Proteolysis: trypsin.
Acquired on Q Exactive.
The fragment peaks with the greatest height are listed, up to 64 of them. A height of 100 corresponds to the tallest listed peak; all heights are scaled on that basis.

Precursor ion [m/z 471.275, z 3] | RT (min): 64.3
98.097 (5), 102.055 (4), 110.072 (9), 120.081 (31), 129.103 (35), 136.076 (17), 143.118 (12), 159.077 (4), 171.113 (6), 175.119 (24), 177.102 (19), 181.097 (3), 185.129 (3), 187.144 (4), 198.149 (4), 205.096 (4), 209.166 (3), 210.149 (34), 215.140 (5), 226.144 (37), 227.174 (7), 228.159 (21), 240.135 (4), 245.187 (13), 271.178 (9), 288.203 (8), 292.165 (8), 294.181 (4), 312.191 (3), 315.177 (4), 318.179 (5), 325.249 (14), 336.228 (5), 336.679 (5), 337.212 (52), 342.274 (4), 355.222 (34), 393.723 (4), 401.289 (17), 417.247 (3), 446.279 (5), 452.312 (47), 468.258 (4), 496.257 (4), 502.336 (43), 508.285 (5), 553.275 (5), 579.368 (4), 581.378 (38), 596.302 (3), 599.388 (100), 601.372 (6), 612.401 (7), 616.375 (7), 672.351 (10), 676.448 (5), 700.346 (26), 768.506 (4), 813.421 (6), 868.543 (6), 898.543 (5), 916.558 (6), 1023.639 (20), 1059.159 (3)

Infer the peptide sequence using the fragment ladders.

The precursor sits at m/z 471.275 with charge 3+, so the neutral mass is 1410.803 Da.

Take water plus a proton (19.018) as the start and read the y series from the C-terminus:
y1 175.119: +156.101 = R
y2 288.203: +113.084 = L/I
y3 401.289: +113.086 = L/I
y4 502.336: +101.047 = T
y5 599.388: +97.052 = P
y(n) 916.558: +317.170 = an unassigned stretch
MH+ exceeds the last y ion by 495.25, corresponding to an unassigned stretch

b-ion ladder, read starting at the N-terminus, from a single proton (1.007):
b2 205.096: +204.089 = perhaps F + G (order unknown)
b4 496.257: +291.161 = perhaps K + Y (order unknown)
b5 553.275: +57.018 = G
b6 700.346: +147.071 = F
b7 813.421: +113.075 = L/I

From these steps alone: [204.089 Da][291.161 Da]GFLPTLLR. Read L as L or I.

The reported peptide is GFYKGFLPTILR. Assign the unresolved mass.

- GF: calculated 204.090, observed 204.089
- YK: calculated 291.158, observed 291.161
Whole peptide: calculated 1410.802 Da, measured 1410.803.

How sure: 99%
Fragment ions:
m/z 175.119: y1
m/z 288.203: y2
m/z 401.289: y3
m/z 502.336: y4
m/z 599.388: y5
m/z 916.558: y8
m/z 205.096: b2
m/z 496.257: b4
m/z 553.275: b5
m/z 700.346: b6
m/z 813.421: b7
m/z 271.178: y2-NH3
m/z 581.378: y5-H2O
m/z 898.543: y8-H2O
m/z 177.102: a2
m/z 468.258: a4
m/z 672.351: a6
m/z 187.144: int(TI-CO)
m/z 215.140: int(TI)
m/z 227.174: int(IL)
m/z 292.165: int(YK)
m/z 294.181: int(LPT-H2O)
m/z 312.191: int(LPT)
m/z 318.179: int(GFL)
m/z 446.279: int(KGFL)
m/z 120.081: imm F
m/z 136.076: imm Y